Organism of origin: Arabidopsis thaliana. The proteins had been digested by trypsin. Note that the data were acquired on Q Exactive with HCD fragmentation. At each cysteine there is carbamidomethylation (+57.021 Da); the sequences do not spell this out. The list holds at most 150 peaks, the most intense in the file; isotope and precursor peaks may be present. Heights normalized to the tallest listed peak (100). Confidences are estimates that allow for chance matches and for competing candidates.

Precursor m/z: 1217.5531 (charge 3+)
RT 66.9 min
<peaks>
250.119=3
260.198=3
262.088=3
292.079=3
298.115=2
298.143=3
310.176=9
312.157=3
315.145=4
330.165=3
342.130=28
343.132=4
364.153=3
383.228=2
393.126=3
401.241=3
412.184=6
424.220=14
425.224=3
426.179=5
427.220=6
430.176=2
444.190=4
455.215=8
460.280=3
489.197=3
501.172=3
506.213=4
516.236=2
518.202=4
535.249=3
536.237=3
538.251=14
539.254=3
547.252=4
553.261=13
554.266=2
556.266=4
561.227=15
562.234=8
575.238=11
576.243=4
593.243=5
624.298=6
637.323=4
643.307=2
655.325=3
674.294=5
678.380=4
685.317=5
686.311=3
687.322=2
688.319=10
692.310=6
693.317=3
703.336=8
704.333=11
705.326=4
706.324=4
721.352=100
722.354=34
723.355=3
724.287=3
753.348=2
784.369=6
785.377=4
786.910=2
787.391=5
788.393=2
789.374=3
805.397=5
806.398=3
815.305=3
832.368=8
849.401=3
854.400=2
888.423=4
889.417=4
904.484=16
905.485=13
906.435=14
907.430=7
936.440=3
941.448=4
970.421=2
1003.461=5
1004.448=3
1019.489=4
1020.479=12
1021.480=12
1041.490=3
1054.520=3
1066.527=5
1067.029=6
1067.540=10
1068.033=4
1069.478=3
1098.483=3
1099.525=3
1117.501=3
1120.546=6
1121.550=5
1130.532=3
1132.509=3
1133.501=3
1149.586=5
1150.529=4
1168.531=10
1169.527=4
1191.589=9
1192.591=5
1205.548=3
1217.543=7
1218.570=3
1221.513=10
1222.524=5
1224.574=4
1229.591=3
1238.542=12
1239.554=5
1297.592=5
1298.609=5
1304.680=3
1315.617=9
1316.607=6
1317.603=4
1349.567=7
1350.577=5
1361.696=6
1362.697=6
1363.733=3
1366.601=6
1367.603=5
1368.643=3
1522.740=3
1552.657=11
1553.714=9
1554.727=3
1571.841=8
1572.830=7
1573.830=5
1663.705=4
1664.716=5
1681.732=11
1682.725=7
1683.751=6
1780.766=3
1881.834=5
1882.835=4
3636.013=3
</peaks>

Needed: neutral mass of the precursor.
3649.637 Da, obtained as 3 × (m/z − 1.00728).

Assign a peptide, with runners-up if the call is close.
VSLTCMITDFFPEDITVEWQW(+31.99)NGQPAENYK (prob. 0.90)

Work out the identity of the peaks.
310.176 y2, 424.220 y3, 553.261 y4, 624.298 y5, 721.352 y6, 849.401 y7, 1020.479 y9, 1238.542 y10, 1366.601 y11, 1552.657 y12, 1681.732 y13, 1780.766 y14, 1881.834 y15, 401.241 b4, 692.310 b6, 805.397 b7, 906.435 b8, 1168.531 b10, 1315.617 b11, 535.249 y4-H2O, 536.237 y4-NH3, 703.336 y6-H2O, 704.333 y6-NH3, 832.368 y7-NH3, 889.417 y8-NH3, 1221.513 y10-NH3, 1349.567 y11-NH3, 1663.705 y13-H2O, 1664.716 y13-NH3, 383.228 b4-H2O, 674.294 b6-H2O, 787.391 b7-H2O, 888.423 b8-H2O, 1003.461 b9-H2O, 1150.529 b10-H2O, 1297.592 b11-H2O, 262.088 int TC, 292.079 int CM, 312.157 int ITD-H2O, 315.145 int WQ, 330.165 int ITD, 342.130 int PED, 364.153 int TDF, 393.126 int TCM, 412.184 int PAEN, 426.179 int EWQ-H2O, 444.190 int EWQ, 455.215 int PEDI, 489.197 int FPED, 506.213 int LTCM, 518.202 int QW(+31.99)NG, 655.325 int PEDITV, 343.132 int PED isotope, 425.224 y3 isotope, 554.266 y4 isotope, 693.317 b6 isotope, 722.354 y6 isotope, 723.355 y6 2nd isotope, 788.393 b7-H2O isotope, 806.398 b7 isotope, 907.430 b8 isotope, 1021.480 y9 isotope, 1169.527 b10 isotope, 1222.524 y10-NH3 isotope, 1239.554 y10 isotope, 1350.577 y11-NH3 isotope, 1367.603 y11 isotope, 1682.725 y13 isotope, 1882.835 y15 isotope

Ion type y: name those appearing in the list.
y2, y3, y4, y5, y6, y7, y9, y10, y11, y12, y13, y14 and y15.